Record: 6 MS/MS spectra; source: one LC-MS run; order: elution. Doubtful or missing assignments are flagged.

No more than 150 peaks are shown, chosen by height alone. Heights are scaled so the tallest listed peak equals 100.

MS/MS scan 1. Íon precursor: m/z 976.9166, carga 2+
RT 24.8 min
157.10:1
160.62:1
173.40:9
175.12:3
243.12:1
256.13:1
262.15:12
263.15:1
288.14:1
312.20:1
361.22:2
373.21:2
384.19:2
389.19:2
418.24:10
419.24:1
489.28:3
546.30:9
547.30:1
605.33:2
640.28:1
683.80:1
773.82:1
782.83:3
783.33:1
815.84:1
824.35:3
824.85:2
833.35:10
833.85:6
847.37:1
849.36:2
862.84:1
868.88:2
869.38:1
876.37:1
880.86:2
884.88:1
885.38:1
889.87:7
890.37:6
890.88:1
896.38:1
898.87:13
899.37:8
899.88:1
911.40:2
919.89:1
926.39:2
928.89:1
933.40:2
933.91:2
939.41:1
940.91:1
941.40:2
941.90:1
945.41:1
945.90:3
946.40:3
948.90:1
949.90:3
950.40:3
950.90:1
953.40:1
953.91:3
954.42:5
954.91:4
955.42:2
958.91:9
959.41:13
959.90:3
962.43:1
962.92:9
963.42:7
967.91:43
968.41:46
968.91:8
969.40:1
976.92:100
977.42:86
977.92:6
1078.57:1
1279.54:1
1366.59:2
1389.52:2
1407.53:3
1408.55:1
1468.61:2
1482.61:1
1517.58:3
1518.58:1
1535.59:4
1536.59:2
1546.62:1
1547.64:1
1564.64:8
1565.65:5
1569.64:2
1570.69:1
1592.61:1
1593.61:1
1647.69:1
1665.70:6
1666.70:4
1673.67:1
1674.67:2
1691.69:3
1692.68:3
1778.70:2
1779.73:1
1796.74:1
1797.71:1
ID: unassigned
Observed mass: 1951.819 Da

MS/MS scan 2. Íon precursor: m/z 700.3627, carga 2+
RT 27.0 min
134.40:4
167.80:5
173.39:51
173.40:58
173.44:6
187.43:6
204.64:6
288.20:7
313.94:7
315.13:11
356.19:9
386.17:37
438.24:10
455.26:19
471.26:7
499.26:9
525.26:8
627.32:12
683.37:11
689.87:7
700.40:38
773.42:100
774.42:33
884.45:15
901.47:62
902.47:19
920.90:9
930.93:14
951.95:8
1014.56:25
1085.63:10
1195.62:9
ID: not identified
Observed mass: 1398.711 Da

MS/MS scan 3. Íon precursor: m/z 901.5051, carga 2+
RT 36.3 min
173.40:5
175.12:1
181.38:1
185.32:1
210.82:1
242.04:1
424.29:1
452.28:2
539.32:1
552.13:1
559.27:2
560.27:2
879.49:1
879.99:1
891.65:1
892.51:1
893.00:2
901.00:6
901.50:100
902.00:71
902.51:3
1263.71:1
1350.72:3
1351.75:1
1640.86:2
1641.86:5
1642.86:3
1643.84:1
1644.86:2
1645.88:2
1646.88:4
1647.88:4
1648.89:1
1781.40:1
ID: VVPGSVISVPAAEGARHR (possible, 60%)
Observed mass: 1800.996 Da
Peak identities: 901.50 [precursor++], 902.00 [precursor++ M+1], 902.51 [precursor++ M+2], 893.00 [precursor-H2O++ M+1], 892.51 [precursor-H2O++], 175.12 [y1], 1263.71 [b14], 539.32 [b6]

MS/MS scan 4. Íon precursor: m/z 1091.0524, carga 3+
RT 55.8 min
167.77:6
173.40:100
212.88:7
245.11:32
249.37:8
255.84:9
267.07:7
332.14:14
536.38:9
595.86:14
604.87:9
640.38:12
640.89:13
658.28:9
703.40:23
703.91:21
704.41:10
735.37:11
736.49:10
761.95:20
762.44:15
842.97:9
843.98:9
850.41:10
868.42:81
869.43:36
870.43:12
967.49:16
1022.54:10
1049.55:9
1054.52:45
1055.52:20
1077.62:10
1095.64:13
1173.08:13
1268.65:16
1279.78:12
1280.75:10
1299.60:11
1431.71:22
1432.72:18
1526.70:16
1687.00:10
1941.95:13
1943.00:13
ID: no reliable match
Observed mass: 3270.135 Da

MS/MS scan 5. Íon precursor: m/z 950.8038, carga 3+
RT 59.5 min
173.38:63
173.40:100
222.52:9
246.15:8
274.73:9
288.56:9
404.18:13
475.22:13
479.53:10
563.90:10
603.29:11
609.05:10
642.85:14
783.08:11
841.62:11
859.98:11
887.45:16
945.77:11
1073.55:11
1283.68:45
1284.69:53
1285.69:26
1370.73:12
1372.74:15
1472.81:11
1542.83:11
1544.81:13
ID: none found
Observed mass: 2849.390 Da

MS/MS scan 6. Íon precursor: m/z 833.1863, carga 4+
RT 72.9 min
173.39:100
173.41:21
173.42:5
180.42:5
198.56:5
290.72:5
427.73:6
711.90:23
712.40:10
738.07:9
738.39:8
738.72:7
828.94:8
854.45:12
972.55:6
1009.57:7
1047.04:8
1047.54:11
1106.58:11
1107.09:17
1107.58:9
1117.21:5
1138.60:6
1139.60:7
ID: no peptide assigned
Observed mass: 3328.716 Da

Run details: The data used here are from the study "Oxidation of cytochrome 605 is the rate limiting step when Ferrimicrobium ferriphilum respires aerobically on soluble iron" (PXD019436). The sample derives from Ferrimicrobium acidiphilum DSM 19497. The study asks which respiratory proteins let the acidophilic actinobacterium Ferrimicrobium acidiphilum oxidise extracellular ferrous iron, combining in situ absorbance kinetics on intact cells with genomic and proteomic analysis. For the proteome, a single cell pellet was digested and fractionated offline into 12 fractions, each analysed by LC-MS/MS. Sample conditions: run type: fraction series; strain: DSM 19497; material: cells; fraction: basic reverse phase fraction 05. Peptides were generated by digestion with trypsin. Precursors were fragmented using HCD; instrument: Orbitrap Fusion.